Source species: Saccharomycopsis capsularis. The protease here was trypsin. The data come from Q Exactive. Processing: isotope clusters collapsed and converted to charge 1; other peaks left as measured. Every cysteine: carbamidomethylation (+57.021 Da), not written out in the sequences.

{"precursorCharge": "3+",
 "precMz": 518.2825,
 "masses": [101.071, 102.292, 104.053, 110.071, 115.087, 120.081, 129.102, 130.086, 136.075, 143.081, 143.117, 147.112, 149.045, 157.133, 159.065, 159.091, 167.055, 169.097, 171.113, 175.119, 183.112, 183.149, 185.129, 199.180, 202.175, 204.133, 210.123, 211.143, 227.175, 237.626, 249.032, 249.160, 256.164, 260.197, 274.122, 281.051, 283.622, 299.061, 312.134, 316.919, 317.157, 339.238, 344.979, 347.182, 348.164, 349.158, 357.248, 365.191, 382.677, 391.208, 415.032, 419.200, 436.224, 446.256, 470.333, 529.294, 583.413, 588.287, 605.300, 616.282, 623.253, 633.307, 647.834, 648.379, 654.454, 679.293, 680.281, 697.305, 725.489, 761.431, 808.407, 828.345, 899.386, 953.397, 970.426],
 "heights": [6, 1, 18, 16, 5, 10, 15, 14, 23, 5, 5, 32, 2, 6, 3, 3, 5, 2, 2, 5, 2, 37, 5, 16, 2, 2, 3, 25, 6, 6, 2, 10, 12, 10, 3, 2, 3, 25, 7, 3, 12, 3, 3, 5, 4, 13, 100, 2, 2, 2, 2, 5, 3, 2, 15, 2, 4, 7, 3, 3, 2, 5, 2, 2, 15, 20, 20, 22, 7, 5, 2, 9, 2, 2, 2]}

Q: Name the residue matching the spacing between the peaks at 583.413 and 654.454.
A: The observed gap, 71.041, agrees with the residue mass of alanine (A), 71.037.

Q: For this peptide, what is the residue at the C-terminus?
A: Lysine, symbol K.

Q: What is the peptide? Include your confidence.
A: {"QVHAM(+15.99)GGMAALIPIK": "99%"}

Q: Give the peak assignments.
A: 147.11 [y1], 260.20 [y2], 357.25 [y3], 470.33 [y4], 583.41 [y5], 654.45 [y6], 725.49 [y7], 365.19 [b3], 436.22 [b4], 697.31 [b7], 349.16 [b7^2], 828.35 [b8], 899.39 [b9], 970.43 [b10], 129.10 [y1-18], 130.09 [y1-17], 339.24 [y3-18], 210.12 [b2-18], 347.18 [b3-18], 348.16 [b3-17], 419.20 [b4-17], 283.62 [b5-17^2], 623.25 [b6-17], 312.13 [b6-17^2], 633.31 [b7-64], 679.29 [b7-18], 680.28 [b7-17], 953.40 [b10-17], 101.07 [a1], 115.09 [internal-AA-28], 143.08 [internal-AA], 157.13 [internal-AL-28], 183.15 [internal-IP-28], 185.13 [internal-AL], 199.18 [internal-LI-28], 211.14 [internal-IP], 227.18 [internal-LI], 256.16 [internal-AAL], 274.12 [internal-MAA], 104.05 [imm(M)], 110.07 [imm(H)]

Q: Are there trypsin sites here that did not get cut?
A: Zero missed sites.

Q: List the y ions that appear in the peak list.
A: y1, y2, y3, y4, y5, y6 and y7.